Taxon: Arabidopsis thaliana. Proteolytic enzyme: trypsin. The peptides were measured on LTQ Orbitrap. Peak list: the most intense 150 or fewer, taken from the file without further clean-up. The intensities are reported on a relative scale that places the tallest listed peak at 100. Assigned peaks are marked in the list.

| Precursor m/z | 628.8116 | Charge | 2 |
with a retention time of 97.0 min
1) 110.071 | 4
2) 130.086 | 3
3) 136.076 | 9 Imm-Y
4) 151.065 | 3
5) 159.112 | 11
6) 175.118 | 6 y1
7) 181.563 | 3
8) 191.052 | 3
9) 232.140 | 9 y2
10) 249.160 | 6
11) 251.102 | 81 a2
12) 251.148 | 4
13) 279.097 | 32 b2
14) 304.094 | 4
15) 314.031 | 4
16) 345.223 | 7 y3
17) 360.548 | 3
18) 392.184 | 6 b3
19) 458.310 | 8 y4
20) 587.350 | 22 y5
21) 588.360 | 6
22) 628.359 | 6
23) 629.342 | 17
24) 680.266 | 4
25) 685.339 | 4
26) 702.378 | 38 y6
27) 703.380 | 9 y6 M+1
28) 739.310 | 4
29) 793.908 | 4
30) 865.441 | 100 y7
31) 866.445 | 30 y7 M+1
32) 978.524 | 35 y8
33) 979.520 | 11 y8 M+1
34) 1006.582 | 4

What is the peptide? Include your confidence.
1. DYIYDELLGR (99%)